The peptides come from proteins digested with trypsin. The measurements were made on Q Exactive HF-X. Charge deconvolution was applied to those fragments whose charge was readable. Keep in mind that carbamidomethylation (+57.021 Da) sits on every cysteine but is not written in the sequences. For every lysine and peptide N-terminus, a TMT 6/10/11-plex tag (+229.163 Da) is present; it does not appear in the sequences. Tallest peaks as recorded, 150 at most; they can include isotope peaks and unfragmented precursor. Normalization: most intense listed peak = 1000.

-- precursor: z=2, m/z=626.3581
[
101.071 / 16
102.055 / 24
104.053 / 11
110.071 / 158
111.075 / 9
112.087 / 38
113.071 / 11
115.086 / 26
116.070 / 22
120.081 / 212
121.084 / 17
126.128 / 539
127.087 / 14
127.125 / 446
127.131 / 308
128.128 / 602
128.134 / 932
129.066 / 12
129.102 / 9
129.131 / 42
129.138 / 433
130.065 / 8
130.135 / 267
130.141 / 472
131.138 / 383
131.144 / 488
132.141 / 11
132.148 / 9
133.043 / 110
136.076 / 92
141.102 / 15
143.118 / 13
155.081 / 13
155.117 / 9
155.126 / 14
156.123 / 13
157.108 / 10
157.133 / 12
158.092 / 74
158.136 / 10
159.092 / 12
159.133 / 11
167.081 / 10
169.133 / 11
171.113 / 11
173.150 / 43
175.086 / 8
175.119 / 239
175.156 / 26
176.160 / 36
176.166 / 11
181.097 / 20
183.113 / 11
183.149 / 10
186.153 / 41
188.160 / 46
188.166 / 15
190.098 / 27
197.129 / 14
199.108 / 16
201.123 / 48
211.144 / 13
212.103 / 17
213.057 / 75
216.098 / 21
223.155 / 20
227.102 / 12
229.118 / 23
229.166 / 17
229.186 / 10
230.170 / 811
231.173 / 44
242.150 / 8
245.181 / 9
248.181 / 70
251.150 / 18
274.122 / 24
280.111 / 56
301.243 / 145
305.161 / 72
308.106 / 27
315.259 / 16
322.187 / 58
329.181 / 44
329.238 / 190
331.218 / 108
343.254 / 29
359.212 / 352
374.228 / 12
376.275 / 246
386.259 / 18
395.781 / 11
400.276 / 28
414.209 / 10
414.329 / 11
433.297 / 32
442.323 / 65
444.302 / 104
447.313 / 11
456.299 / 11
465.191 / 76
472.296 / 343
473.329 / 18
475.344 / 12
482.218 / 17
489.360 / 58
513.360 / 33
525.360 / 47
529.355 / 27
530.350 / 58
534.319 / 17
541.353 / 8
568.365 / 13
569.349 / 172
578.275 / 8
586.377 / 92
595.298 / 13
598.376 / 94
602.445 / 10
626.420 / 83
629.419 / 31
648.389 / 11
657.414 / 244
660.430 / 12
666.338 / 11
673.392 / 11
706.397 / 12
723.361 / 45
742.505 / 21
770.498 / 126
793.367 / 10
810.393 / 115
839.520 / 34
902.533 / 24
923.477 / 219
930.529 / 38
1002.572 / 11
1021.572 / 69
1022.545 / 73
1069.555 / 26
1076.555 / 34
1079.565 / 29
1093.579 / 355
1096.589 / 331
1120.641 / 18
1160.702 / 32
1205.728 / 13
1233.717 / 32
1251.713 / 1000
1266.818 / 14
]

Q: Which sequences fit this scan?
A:
- VLSGALCFR (almost certain, 99%)

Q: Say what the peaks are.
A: precursor at 1251.71 | reporter ion at 128.13 | cleaved tag at 230.17 | reporter ion at 128.13 | reporter ion at 126.13 | reporter ion at 131.14 | reporter ion at 130.14 | reporter ion at 127.13 | reporter ion at 129.14 | reporter ion at 131.14 | reporter ion at 127.13 | reporter ion at 130.14 | b5 at 657.41 | y1 at 175.12 | y8 at 923.48 | imm. F at 120.08 | b1 at 329.24 | a1 at 301.24 | b6 at 770.50 | y7 at 810.39 | imm. C(cam) at 133.04 | b4 at 586.38 | y3-NH3 at 465.19 | y1-NH3 at 158.09 | y2-NH3 at 305.16 | b2 at 442.32 | y2 at 322.19 | y6 at 723.36 | cleaved tag M+1 at 231.17 | int LSGA at 329.18 | reporter ion at 129.13 | imm. R-NH3 at 112.09 | b7 at 930.53 | a5 at 629.42 | b3 at 529.36 | a7 at 902.53 | a6 at 742.51 | int SGA at 216.10 | y3 at 482.22 | imm. F M+1 at 121.08 | y4 at 595.30 | b4-H2O at 568.37 | reporter ion M+1 at 132.14 | y5 at 666.34 | a2 at 414.33 | y1-H2O at 157.11 | y7-NH3 at 793.37 | reporter ion M+1 at 132.15 | y4-NH3 at 578.28 | int GAL at 242.15

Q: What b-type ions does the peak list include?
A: b1, b2, b3, b4, b5, b6 and b7.

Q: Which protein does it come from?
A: Interleukin-36 receptor antagonist protein (IL36RN, Q9UBH0), residues 2 to 10.